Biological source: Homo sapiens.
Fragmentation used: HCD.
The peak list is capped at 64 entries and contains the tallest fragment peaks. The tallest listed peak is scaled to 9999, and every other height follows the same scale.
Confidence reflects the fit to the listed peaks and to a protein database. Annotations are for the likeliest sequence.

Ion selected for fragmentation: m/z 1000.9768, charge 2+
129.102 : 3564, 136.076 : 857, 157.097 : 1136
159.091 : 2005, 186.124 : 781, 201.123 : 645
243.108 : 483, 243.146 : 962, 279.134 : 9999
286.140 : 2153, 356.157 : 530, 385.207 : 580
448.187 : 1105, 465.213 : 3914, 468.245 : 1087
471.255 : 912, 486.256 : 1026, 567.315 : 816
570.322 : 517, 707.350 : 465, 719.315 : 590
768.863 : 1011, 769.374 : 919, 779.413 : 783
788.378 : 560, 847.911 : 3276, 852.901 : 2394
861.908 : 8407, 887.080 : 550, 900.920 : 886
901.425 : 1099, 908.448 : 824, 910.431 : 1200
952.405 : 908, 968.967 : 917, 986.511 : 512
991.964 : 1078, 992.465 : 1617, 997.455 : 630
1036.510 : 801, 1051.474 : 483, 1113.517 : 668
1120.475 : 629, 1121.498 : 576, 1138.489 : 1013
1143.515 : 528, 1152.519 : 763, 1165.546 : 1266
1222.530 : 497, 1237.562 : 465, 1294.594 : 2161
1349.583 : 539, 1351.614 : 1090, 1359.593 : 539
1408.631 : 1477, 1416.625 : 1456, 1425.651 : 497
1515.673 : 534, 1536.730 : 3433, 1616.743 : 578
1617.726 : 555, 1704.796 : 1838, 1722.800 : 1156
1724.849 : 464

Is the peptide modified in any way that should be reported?
No, none.

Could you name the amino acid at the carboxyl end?
Y, tyrosine.

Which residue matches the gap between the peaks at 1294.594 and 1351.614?
Between the peaks lies a gap of 57.020, matching glycine (G), for which the residue mass is 57.021.

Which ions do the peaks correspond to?
279.134	y2
465.213	y3
707.350	y6
1222.530	y10
1359.593	y11
1416.625	y12
1515.673	y13
1616.743	y14
157.097	b2
286.140	b3
385.207	b4
486.256	b5
779.413	b8
908.448	b9
1036.510	b10
1165.546	b11
1294.594	b12
1351.614	b13
1408.631	b14
1536.730	b15
768.863	b15^2+
1722.800	b16
861.908	b16^2+
910.431	b17^2+
468.245	b5-H2O
567.315	b6-H2O
1704.796	b16-H2O
852.901	b16-H2O^2+
901.425	b17-H2O^2+
129.102	a2
991.964	precursor-H2O^2+
992.465	precursor-NH3^2+
186.124	int. GK
201.123	int. VT
243.146	int. GGK
136.076	immonium Y
159.091	immonium W

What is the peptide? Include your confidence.
* GVEVTVGHEQEEGGKWPY [99%]

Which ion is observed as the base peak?
The ion y2 gives the peak at m/z 279.134; it corresponds to the last 2 residues (PY), charge 1+.

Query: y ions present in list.
y2, y3, y6, y10, y11, y12, y13 and y14.